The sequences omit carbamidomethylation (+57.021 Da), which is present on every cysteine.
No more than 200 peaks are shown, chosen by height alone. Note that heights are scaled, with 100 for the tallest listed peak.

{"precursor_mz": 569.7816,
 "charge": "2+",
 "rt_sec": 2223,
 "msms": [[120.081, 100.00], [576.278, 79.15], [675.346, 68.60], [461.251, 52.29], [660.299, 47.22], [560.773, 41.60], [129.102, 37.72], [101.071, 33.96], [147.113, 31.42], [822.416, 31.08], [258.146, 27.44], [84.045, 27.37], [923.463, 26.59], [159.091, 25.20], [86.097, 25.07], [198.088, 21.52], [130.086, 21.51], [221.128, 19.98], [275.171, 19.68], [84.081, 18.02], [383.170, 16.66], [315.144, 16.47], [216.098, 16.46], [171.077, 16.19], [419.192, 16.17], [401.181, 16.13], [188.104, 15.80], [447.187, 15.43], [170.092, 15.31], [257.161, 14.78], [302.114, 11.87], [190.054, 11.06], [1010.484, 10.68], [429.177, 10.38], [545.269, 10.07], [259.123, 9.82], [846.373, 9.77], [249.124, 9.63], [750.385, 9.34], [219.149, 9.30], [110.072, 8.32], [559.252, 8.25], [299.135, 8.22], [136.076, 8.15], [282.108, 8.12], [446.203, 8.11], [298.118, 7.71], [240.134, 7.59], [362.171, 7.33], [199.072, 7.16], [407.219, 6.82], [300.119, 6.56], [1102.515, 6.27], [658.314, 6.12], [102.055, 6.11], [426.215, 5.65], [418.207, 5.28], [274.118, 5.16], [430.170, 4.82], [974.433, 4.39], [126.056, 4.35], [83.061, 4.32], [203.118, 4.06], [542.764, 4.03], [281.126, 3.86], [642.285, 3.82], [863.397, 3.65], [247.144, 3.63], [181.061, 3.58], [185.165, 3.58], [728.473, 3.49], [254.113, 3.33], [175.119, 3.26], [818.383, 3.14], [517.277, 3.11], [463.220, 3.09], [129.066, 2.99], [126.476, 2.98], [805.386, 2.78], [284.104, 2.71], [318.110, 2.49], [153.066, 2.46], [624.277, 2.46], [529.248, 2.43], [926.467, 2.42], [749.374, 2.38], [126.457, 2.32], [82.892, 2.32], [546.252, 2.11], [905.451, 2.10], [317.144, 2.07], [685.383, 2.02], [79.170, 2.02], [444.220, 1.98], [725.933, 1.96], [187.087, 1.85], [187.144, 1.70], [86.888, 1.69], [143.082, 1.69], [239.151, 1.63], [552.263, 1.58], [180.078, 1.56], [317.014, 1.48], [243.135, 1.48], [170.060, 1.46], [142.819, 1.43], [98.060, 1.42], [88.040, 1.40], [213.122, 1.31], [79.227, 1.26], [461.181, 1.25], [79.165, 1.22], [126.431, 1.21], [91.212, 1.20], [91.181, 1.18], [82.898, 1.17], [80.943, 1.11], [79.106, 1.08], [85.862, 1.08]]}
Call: QSTFVDWQK
Confidence: 0.99
Modified residues: none; Formula: C52H75N13O16; Calculated monoisotopic mass: 1137.5455 Da; Precursor mass error: +2.8 ppm; Bonds covered: 7 of 8; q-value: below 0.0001; Source protein: DNA replication licensing factor MCM6 (SMACR_07160, A0A8S8ZTQ8); Measured neutral mass: 1137.549 Da; Order taken from the database: Q1-S2
Assignments:
84.045  imm Q-NH3
84.081  imm K-NH3
88.040  imm D
101.071  a1
120.081  imm F
129.102  y1-H2O
130.086  y1-NH3
147.113  y1
159.091  imm W
188.104  a2
198.088  b2-H2O
199.072  b2-NH3
216.098  b2
219.149  int. FV-CO
221.128  int. TF-CO
247.144  int. FV
249.124  int. TF
257.161  y2-H2O
258.146  y2-NH3
274.118  int. DW-CO
275.171  y2
299.135  b3-H2O
300.119  b3-NH3
302.114  int. DW
315.144  int. WQ
317.144  b3
362.171  int. FVD
401.181  int. VDW
430.170  int. DWQ
444.220  y3-NH3
446.203  b4-H2O
447.187  b4-NH3
461.251  y3
463.220  int. TFVD
545.269  b5-H2O
546.252  b5-NH3
559.252  y4-NH3
560.773  prec-H2O²⁺
576.278  y4
658.314  y5-NH3
660.299  b6-H2O
675.346  y5
805.386  y6-NH3
822.416  y6
846.373  b7-H2O
905.451  y7-H2O
923.463  y7
974.433  b8-H2O

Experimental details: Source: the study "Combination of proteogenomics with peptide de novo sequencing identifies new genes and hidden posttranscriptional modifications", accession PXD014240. Taxonomy: Sordaria macrospora. Recorded for this sample: strain: R19027 (wild type); genotype: wild type; genome: PRJNA391581; material: mycelium; time: 7 days; medium: BMM liquid medium; method: trypsin digestion, pH 8. Protease for the digest: trypsin.